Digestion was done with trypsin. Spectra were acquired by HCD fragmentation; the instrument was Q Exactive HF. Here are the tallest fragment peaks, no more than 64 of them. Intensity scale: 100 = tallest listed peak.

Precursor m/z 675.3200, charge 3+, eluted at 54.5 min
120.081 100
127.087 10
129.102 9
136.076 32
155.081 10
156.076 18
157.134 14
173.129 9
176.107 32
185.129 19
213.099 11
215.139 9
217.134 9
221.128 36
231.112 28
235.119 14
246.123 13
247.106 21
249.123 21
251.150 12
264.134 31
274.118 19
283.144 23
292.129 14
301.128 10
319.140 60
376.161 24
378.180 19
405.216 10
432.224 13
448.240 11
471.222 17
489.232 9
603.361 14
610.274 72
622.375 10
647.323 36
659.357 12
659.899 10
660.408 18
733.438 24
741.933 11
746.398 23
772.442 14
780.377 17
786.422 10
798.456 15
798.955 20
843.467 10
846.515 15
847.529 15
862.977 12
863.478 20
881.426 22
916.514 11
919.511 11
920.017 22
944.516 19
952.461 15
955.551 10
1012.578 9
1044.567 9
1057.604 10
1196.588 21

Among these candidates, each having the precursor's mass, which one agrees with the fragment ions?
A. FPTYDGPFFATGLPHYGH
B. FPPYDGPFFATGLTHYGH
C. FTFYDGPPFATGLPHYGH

Option C, FTFYDGPPFATGLPHYGH. A count of matched b and y ions gives 7 for A, 3 for B and 10 for C.

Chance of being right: 99%
What each peak is: {"y1": 156.076, "y2": 213.099, "y3": 376.161, "y5": 610.274, "y7": 780.377, "y8": 881.426, "y9": 952.461, "y11": 1196.588, "y12^2": 647.323, "b2": 249.123, "b2-H2O": 231.112, "b3-H2O": 378.180, "a2": 221.128, "imm(F)": 120.081, "imm(Y)": 136.076}